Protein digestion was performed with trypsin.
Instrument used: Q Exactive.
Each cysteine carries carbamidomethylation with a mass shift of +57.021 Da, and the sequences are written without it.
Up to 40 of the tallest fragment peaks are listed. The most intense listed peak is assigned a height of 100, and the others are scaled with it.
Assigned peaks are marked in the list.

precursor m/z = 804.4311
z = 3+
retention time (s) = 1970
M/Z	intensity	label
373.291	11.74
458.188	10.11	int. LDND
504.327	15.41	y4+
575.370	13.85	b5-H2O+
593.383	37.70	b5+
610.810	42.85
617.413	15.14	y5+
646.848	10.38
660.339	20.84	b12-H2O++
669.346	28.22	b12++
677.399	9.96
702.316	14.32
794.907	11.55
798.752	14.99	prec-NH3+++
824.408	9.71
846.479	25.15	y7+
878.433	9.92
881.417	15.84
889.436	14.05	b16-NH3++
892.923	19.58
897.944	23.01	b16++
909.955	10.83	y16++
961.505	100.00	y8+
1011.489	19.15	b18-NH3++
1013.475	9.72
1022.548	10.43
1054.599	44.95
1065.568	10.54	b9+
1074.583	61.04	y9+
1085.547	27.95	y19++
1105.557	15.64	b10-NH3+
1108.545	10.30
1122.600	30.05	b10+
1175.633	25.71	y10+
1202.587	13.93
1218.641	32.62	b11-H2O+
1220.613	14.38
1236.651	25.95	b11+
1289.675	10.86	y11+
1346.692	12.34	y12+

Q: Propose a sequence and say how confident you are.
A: KIITHPNFNGNTLDNDIMLIK
Confidence: 0.99

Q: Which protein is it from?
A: Trypsin (P00761, Sus scrofa), residues 77 to 97.